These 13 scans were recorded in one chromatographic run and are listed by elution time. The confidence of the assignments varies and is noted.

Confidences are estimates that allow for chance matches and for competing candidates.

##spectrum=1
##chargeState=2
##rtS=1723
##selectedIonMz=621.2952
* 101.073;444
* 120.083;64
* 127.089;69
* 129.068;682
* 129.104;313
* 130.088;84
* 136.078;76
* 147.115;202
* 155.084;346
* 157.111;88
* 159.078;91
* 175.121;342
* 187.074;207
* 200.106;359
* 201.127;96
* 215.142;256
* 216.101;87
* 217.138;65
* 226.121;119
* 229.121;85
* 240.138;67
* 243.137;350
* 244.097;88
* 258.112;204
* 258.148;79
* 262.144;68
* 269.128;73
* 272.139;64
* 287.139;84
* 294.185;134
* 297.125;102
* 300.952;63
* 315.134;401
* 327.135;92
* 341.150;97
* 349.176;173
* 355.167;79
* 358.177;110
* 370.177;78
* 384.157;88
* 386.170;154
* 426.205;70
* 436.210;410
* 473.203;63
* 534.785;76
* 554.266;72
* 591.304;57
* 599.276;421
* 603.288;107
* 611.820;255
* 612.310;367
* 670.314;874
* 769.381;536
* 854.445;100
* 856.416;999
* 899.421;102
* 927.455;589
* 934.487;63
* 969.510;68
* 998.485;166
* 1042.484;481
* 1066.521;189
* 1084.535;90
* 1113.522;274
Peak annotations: 147.115 is y1, 262.144 is y2, 349.176 is y3, 436.210 is y4, 599.276 is y5, 670.314 is y6, 769.381 is y7, 856.416 is y8, 927.455 is y9, 1042.484 is y10, 1113.522 is y11, 129.068 is b2, 200.106 is b3, 315.134 is b4, 386.170 is b5, 473.203 is b6, 129.104 is y1-H2O, 130.088 is y1-NH3, 297.125 is b4-H2O, 554.266 is b7-H2O, 101.073 is a2, 287.139 is a4, 358.177 is a5, 159.078 is int. AS, 187.074 is int. AD, 240.138 is int. ASV-H2O, 258.112 is int. AAD, 258.148 is int. ASV, 136.078 is immonium Y
Rank 1: GAADASVAYSSDK - 99%
Formula: C51H80N14O22; Bond coverage: 11 of 12

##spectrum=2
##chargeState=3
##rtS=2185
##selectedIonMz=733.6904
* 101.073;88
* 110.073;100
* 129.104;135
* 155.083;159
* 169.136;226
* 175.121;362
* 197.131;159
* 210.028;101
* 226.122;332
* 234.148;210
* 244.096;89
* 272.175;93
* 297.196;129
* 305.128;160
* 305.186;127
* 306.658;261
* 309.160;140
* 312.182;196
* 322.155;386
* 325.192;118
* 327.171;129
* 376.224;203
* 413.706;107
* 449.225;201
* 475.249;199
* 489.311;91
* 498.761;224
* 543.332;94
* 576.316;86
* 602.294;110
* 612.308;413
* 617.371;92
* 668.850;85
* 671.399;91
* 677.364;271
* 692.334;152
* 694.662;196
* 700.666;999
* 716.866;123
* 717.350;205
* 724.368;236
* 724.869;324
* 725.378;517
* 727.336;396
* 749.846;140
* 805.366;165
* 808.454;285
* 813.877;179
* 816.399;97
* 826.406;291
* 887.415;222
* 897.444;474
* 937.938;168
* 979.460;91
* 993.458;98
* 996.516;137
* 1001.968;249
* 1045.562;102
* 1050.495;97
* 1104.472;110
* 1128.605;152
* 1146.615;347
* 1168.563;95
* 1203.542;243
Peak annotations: 175.121 is y1, 312.182 is y2, 475.249 is y3, 612.308 is y4, 306.658 is y4(2+), 727.336 is y5, 826.406 is y6, 413.706 is y6(2+), 897.444 is y7, 449.225 is y7(2+), 996.516 is y8, 498.761 is y8(2+), 1168.563 is y10, 692.334 is y12(2+), 749.846 is y13(2+), 813.877 is y14(2+), 887.415 is y15(2+), 937.938 is y16(2+), 1001.968 is y18(2+), 1050.495 is y19(2+), 700.666 is y19(3+), 197.131 is b2, 325.192 is b4, 816.399 is b8, 1203.542 is b12, 805.366 is y14-NH3(2+), 993.458 is y18-NH3(2+), 169.136 is a2, 297.196 is a4, 155.083 is int. PG, 226.122 is int. PGA, 244.096 is int. QD, 327.171 is int. PGAT, 101.073 is immonium Q, 110.073 is immonium H
Rank 1: VPGATFQDTNGDVAVDHYHR - 99%
Formula: C95H139N29O32; Bond coverage: 16 of 19

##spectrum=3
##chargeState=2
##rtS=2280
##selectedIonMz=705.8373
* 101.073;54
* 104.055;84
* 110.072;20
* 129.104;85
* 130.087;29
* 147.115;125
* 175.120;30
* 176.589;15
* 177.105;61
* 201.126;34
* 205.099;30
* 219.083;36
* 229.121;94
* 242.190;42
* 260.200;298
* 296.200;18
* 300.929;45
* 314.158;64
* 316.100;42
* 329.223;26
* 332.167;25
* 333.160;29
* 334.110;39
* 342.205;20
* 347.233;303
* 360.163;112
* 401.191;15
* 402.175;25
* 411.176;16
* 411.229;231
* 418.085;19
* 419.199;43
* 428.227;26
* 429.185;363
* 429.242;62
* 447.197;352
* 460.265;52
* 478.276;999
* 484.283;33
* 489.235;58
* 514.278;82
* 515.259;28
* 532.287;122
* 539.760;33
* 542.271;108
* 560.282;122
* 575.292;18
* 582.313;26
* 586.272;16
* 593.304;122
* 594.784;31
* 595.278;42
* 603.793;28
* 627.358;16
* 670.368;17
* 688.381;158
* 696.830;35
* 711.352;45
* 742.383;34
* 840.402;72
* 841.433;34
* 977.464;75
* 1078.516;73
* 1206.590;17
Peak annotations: 175.120 is y1, 582.313 is y4, 711.352 is y5, 840.402 is y6, 977.464 is y7, 489.235 is y7(2+), 1078.516 is y8, 539.760 is y8(2+), 603.793 is y9(2+), 205.099 is b2, 333.160 is b3, 594.784 is y9-H2O(2+), 595.278 is y9-NH3(2+), 177.105 is a2, 696.830 is p-H2O(2+), 101.073 is immonium Q, 104.055 is immonium M, 110.072 is immonium H
Rank 1: GFQTHEEYLMR - 90%
Formula: C62H91N17O19S; Bond coverage: 7 of 10

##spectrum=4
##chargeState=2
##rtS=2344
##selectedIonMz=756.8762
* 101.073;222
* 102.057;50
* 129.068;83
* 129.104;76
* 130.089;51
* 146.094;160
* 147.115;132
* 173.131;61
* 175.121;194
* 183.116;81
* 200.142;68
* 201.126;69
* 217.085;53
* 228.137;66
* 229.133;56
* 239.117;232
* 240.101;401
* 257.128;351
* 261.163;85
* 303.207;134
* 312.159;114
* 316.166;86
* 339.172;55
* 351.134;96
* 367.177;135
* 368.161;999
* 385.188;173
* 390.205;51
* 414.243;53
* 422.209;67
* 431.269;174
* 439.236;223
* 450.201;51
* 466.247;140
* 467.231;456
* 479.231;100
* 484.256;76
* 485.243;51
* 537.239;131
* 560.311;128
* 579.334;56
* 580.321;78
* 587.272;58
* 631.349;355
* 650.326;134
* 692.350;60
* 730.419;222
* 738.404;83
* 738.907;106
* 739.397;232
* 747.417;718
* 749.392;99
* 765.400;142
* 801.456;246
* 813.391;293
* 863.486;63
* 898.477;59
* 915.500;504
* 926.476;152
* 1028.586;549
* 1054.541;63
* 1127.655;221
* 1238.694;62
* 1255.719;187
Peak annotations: 147.115 is y1, 390.205 is y3, 537.239 is y4, 650.326 is y5, 813.391 is y6, 926.476 is y7, 1054.541 is y8, 201.126 is b2, 587.272 is b5, 129.104 is y1-H2O, 130.089 is y1-NH3, 749.392 is y6-CH4SO, 183.116 is b2-H2O, 312.159 is b3-H2O, 173.131 is a2, 101.073 is immonium Q, 102.057 is immonium E
Rank 1: LSEEQIYIM[Oxidation]NEK - 90%
Formula: C65H105N15O24S; Bond coverage: 8 of 11
Probably co-isolated: QQQVLNAVAEQGVK/2 at m/z 756.42, with 257.128 is b2, 303.207 is y3, 385.188 is b3, 431.269 is y4, 484.256 is b4, 560.311 is y5, 631.349 is y6, 730.419 is y7, 801.456 is y8, 915.500 is y9, 1028.586 is y10, 1127.655 is y11, 1255.719 is y12

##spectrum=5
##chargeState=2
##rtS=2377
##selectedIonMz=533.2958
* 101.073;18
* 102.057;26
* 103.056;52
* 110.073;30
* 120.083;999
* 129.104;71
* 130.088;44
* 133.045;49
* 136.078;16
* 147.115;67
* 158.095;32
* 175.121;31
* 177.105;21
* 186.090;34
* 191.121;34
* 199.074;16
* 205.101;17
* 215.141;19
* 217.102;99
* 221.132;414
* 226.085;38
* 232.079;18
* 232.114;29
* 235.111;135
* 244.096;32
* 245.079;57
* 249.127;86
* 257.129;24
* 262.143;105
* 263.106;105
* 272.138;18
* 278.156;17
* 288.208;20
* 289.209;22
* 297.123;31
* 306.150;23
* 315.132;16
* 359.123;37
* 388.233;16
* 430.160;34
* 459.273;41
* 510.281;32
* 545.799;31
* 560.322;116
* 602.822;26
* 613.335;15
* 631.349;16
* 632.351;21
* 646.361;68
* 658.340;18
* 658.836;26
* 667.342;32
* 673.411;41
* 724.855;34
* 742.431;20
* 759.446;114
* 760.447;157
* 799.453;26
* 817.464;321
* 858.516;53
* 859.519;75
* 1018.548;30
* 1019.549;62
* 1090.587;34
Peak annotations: 175.121 is y1, 388.233 is y3, 459.273 is y4, 560.322 is y5, 673.411 is y6, 760.447 is y7, 817.464 is y8, 249.127 is b2, 306.150 is b3, 158.095 is y1-NH3, 272.138 is y2-NH3, 742.431 is y7-H2O, 799.453 is y8-H2O, 221.132 is a2, 278.156 is a3, 177.105 is int. FG-CO, 205.101 is int. FG, 215.141 is int. LT, 120.083 is immonium F
Rank 1: TFGSLTAVNR - 99%
Formula: C46H76N14O15; Bond coverage: 7 of 9
Probably co-isolated: FDENAC[Carbamidomethyl]VIIRDDK/3 at m/z 532.26, with 147.115 is y1, 262.143 is y2, 263.106 is b2, 646.361 is y5, 759.446 is y6, 858.516 is y7, 1018.548 is y8

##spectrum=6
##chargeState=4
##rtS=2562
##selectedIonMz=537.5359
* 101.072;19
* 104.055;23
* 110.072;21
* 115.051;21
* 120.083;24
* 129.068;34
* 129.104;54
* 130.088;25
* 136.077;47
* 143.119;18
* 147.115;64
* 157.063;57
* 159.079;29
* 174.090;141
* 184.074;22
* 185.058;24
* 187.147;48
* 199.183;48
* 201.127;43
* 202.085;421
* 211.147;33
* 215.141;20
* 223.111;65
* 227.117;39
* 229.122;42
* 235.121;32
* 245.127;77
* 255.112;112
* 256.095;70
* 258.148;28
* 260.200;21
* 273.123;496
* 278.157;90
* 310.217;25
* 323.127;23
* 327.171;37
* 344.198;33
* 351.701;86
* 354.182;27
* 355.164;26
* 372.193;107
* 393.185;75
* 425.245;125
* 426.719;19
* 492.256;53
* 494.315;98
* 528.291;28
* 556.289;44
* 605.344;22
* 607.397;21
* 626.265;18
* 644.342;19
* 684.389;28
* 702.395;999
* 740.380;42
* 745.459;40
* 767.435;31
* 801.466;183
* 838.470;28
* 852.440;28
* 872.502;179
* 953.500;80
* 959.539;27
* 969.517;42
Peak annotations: 147.115 is y1, 260.200 is y2, 494.315 is y4, 607.397 is y5, 767.435 is y6, 838.470 is y7, 953.500 is y8, 852.440 is b9, 426.719 is b9(2+), 129.104 is y1-H2O, 130.088 is y1-NH3, 310.217 is b3-H2O, 199.183 is a2, 101.072 is immonium Q, 110.072 is immonium H
Rank 1: ILTHGGSADQTIDAC[Carbamidomethyl]LPHLK - 90%
Formula: C92H151N27O30S; Bond coverage: 8 of 19
Probably co-isolated: NSAVPLVDMK/2 at m/z 537.29, with 202.085 is b2, 273.123 is b3, 278.157 is y2, 372.193 is b4, 393.185 is y3, 492.256 is y4, 605.344 is y5, 702.395 is y6, 801.466 is y7, 872.502 is y8, 959.539 is y9

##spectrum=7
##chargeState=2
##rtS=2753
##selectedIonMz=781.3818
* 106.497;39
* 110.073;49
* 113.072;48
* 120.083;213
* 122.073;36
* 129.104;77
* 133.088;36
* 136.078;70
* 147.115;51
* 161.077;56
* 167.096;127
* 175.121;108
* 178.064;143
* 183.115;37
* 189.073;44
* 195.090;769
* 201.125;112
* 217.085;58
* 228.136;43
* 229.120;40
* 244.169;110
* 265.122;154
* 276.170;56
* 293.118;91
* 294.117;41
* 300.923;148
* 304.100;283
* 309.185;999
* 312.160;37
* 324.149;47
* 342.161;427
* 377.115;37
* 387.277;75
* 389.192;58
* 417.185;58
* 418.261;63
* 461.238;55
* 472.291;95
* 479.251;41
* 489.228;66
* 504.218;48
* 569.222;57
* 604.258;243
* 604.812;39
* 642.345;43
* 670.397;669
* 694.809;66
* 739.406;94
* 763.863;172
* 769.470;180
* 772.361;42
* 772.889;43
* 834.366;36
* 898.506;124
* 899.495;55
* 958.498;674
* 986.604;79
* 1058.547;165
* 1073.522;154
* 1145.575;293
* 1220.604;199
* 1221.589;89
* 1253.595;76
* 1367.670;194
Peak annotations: 175.121 is y1, 276.170 is y2, 472.291 is y4, 670.397 is y6, 769.470 is y7, 898.506 is y8, 1058.547 is y9, 1145.575 is y10, 189.073 is b2, 304.100 is b3, 417.185 is b4, 504.218 is b5, 161.077 is a2, 389.192 is a4, 377.115 is int. SC[Carbamidomethyl]E
Rank 1: GMDISC[Carbamidomethyl]EVPTPVTR - 99%
Formula: C64H108N18O23S2; Bond coverage: 10 of 13
Probably co-isolated: GHFFDPETEDVIR/2 at m/z 781.38, with 195.090 is b2, 342.161 is b3, 387.277 is y3, 489.228 is b4, 604.258 is b5, 958.498 is y8, 1073.522 is y9, 1367.670 is y11

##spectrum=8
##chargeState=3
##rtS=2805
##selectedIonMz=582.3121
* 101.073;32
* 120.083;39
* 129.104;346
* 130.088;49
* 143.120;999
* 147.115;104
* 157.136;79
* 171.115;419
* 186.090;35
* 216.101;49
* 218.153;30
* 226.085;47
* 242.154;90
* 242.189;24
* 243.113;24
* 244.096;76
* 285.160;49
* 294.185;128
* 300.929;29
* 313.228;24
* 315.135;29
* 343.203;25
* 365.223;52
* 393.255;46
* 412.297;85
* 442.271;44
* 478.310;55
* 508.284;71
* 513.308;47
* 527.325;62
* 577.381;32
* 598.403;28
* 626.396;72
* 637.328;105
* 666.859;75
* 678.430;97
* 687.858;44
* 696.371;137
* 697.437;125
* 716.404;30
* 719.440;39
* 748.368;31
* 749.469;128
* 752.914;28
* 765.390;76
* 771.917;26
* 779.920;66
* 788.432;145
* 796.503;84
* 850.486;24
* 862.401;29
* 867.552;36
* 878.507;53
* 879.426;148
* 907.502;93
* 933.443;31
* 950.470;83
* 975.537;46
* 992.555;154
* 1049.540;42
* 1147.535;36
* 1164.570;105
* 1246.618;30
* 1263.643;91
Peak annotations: 975.537 is y8, 666.859 is y12(2+), 186.090 is b2
Rank 1: ANQVTNAAGLLKEEMR - 60%

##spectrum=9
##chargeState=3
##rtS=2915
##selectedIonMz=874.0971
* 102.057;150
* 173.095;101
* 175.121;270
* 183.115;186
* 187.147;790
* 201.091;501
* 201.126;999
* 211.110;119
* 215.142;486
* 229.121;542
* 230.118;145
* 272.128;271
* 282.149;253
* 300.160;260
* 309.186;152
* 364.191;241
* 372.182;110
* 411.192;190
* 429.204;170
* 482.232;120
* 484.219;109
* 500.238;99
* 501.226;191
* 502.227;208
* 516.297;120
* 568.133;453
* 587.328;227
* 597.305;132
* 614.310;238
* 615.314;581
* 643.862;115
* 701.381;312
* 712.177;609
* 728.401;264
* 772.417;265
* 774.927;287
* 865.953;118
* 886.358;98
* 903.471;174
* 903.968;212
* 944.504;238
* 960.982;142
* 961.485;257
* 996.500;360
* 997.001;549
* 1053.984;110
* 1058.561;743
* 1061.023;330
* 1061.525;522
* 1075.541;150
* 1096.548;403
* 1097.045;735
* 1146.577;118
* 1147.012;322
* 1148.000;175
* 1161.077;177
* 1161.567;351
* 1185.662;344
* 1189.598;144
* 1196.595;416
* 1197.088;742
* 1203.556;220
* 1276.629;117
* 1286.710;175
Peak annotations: 175.121 is y1, 516.297 is y4, 587.328 is y5, 701.381 is y6, 772.417 is y7, 944.504 is y9, 1075.541 is y10, 1146.577 is y11, 903.471 is y16(2+), 960.982 is y17(2+), 996.500 is y18(2+), 1061.023 is y19(2+), 1096.548 is y20(2+), 1161.077 is y21(2+), 1196.595 is y22(2+), 229.121 is b2, 300.160 is b3, 429.204 is b4, 500.238 is b5, 211.110 is b2-H2O, 282.149 is b3-H2O, 411.192 is b4-H2O, 482.232 is b5-H2O, 102.057 is a1, 201.126 is a2, 272.128 is int. AEA, 903.968 is y16(2+) iso1, 961.485 is y17(2+) iso1, 997.001 is y18(2+) iso1, 1061.525 is y19(2+) iso1, 1097.045 is y20(2+) iso1, 1197.088 is y22(2+) iso1
Rank 1: EVAEAEADQFRVEAMATANANQVR - 99%
Formula: C108H174N34O40S; Bond coverage: 15 of 23

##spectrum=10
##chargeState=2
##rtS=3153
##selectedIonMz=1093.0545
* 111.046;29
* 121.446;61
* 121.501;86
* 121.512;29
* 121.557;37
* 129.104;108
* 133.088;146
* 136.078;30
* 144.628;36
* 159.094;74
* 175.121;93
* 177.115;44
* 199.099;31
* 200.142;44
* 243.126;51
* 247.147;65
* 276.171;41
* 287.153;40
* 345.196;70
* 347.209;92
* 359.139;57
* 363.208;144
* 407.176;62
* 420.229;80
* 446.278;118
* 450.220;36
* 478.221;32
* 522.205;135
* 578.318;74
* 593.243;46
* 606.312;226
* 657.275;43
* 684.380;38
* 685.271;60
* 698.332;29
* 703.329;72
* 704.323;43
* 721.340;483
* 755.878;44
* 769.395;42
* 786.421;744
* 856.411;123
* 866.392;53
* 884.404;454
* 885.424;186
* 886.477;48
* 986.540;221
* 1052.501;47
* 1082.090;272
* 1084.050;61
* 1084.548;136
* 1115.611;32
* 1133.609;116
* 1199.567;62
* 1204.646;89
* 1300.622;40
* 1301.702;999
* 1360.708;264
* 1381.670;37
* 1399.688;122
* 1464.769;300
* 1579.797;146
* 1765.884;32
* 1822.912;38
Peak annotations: 175.121 is y1, 276.171 is y2, 347.209 is y3, 446.278 is y4, 786.421 is y7, 986.540 is y9, 1133.609 is y10, 1204.646 is y11, 1301.702 is y12, 1464.769 is y13, 1579.797 is y14, 1765.884 is y15, 1822.912 is y16, 200.142 is b2, 363.208 is b3, 420.229 is b4, 606.312 is b5, 721.340 is b6, 884.404 is b7, 1052.501 is b9, 1199.567 is b10, 1300.622 is b11, 1399.688 is b12, 769.395 is y7-NH3, 345.196 is b3-H2O, 703.329 is b6-H2O, 866.392 is b7-H2O, 1381.670 is b12-H2O, 578.318 is a5, 856.411 is a7, 1084.050 is p-H2O(2+), 1084.548 is p-NH3(2+), 359.139 is int. GWD, 407.176 is int. YGW, 522.205 is int. YGWD, 136.078 is immonium Y, 159.094 is immonium W
Rank 1: KAYGWDYPAFTVPNEVATR - 99%
Formula: C102H145N25O29; Bond coverage: 15 of 18

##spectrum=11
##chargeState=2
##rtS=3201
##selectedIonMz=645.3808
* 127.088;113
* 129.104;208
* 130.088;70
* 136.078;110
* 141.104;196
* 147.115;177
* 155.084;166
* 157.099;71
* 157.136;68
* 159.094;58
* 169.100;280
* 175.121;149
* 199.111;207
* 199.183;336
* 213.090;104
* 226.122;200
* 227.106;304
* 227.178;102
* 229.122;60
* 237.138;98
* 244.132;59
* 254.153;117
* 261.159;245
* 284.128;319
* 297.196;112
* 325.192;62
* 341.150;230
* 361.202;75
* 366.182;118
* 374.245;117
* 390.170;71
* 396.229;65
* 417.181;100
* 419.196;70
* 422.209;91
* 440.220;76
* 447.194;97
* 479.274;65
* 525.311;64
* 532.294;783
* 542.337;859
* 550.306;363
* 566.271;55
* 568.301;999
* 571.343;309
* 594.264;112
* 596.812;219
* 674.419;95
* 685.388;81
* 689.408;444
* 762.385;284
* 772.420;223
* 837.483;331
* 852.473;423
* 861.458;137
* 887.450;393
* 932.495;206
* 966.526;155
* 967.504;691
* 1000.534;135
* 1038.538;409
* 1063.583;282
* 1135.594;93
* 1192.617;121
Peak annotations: 147.115 is y1, 674.419 is y6, 837.483 is y7, 966.526 is y8, 1063.583 is y9, 532.294 is y9(2+), 227.178 is b2, 129.104 is y1-H2O, 130.088 is y1-NH3, 199.183 is a2, 136.078 is immonium Y
Rank 1: LLPEYAELTLK - 99%
Formula: C61H100N12O18; Bond coverage: 5 of 10
Probably co-isolated: VHELAPDVAIDSNPLWR/3 at m/z 644.68, with 175.121 is y1, 237.138 is b2, 361.202 is y2, 366.182 is b3, 550.306 is b5, 571.343 is y4, 685.388 is y5, 762.385 is b7, 772.420 is y6, 861.458 is b8, 887.450 is y7, 932.495 is b9, 1000.534 is y8

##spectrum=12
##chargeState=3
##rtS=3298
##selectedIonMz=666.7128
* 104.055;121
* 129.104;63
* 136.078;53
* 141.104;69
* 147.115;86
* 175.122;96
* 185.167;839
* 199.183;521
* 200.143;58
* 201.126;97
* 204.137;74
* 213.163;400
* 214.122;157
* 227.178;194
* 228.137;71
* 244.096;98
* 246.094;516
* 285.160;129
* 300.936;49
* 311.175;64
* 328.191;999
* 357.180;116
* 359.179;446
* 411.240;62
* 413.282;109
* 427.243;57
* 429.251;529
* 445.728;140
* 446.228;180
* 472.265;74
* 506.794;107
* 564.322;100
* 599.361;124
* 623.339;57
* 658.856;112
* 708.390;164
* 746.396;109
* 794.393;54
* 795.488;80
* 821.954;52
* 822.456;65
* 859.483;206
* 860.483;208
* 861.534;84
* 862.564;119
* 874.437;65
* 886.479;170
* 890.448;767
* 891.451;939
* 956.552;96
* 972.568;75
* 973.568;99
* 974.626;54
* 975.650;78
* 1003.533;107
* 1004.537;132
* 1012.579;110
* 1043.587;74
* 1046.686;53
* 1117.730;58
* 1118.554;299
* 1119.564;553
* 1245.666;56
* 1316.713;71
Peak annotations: 147.115 is y1, 956.552 is y8, 1043.587 is y9, 1245.666 is y11, 623.339 is y11(2+), 1316.713 is y12, 658.856 is y12(2+), 708.390 is y13(2+), 821.954 is y15(2+), 886.479 is y16(2+), 227.178 is b2, 129.104 is y1-H2O, 199.183 is a2, 104.055 is immonium M, 822.456 is y15(2+) iso1
Rank 1: LIENIVAAMSPVKDEQIK - 99%
Formula: C88H152N22O28S; Bond coverage: 8 of 17
Probably co-isolated: MNLILM[Oxidation]GLPGAGK/2 at m/z 665.88, with 204.137 is y2, 246.094 is b2, 359.179 is b3, 429.251 is y5, 472.265 is b4, 599.361 is y7, 746.396 is y8, 859.483 is y9, 972.568 is y10

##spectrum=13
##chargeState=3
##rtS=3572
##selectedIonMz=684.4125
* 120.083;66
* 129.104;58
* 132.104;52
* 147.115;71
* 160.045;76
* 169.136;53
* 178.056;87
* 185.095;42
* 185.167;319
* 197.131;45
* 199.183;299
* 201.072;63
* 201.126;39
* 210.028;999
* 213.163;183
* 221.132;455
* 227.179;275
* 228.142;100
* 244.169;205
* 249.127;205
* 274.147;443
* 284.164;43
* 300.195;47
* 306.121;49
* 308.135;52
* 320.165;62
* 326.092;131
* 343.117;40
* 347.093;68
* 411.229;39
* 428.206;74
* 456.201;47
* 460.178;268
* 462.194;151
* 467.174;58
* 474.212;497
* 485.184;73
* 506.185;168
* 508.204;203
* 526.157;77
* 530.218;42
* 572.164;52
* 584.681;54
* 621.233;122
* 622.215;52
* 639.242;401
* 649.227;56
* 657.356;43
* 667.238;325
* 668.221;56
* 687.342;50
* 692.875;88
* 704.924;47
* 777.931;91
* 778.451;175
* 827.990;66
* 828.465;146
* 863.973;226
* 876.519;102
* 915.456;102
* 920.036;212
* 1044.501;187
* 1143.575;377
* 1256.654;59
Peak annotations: 147.115 is y1, 244.169 is y2, 704.924 is y13(2+), 778.451 is y14(2+), 827.990 is y15(2+), 876.519 is y16(2+), 584.681 is y16(3+), 920.036 is y17(2+), 213.163 is b2, 300.195 is b3, 129.104 is y1-H2O, 185.167 is a2, 120.083 is immonium F
Rank 1: IVSPVFADTIRPLVGELPK - 90%
Formula: C96H159N23O26; Bond coverage: 7 of 18
Probably co-isolated: ILVEDLFEYTK/2 at m/z 685.38, with 227.179 is b2, 411.229 is y3, 687.342 is y5, 915.456 is y7, 1044.501 is y8, 1143.575 is y9, 1256.654 is y10

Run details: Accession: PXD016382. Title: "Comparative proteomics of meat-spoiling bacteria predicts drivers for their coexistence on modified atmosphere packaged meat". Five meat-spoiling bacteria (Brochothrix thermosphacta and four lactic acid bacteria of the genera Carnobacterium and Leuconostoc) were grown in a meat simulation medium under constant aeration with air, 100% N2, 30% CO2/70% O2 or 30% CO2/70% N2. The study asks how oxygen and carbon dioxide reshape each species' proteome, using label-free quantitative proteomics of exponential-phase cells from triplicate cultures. Recorded for this sample: material: bacterial cells; medium: meat simulation medium; time: exponential growth phase. Digestion of the proteins employed trypsin. Instrument = Q Exactive HF-X; fragmentation = HCD.